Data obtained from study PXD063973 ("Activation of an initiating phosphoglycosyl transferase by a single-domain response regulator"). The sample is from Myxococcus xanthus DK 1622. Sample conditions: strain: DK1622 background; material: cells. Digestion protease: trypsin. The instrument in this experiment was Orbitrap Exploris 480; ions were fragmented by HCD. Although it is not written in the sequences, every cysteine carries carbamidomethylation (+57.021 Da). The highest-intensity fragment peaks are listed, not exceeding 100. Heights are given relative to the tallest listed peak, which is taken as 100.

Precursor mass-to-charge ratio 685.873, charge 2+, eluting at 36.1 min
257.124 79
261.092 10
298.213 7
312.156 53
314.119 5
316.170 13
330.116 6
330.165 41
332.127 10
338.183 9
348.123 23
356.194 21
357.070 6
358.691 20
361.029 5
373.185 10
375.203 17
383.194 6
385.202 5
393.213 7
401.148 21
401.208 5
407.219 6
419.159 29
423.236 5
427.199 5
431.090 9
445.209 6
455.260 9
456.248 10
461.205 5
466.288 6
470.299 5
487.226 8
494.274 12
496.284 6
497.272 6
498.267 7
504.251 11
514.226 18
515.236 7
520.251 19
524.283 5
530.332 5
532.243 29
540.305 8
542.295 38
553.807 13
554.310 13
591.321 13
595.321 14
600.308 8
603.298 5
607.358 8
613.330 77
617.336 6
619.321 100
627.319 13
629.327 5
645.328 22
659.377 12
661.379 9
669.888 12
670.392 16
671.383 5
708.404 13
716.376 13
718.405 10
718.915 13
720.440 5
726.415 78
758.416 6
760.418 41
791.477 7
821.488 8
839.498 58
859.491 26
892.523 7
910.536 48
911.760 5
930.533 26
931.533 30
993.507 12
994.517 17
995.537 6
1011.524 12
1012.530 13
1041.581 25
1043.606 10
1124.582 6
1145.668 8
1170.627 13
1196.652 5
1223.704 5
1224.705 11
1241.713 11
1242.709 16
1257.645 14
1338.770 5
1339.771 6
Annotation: y2 257.124; y3 356.194; y4 455.260; y5 542.295; y6 613.330; y7 726.415; y8 839.498; y9 910.536; y10 1041.581; y11 1170.627; y12 1257.645; y12²⁺ 629.327; b3 330.165; b4 461.205; b5 532.243; b6 645.328; b7 758.416; y3-H2O 338.183; y5-H2O 524.283; y6-H2O 595.321; y7-H2O 708.404; y8-H2O 821.488; y9-H2O 892.523; b3-H2O 312.156; b5-H2O 514.226; b6-H2O 627.319; b12-H2O²⁺ 617.336; a5 504.251; internal EM 261.092; internal ALL 298.213; internal EMA-H2O 314.119; internal MAL 316.170; internal EMA 332.127; internal SEM 348.123; internal SEMA 419.159; internal SVVH 423.236; internal EMAL 445.209
Shortlist:
1) LSEMALLASVVHT: 99%
Modifications: none | Calculated mass: 1369.7275 Da | Matched intensity: 52% | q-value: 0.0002 | Species: Myxococcus xanthus | Observed mass: 1369.731 Da | Cleavage: one end was not made by the enzyme | Order not fixed by the main ion series: H12-T13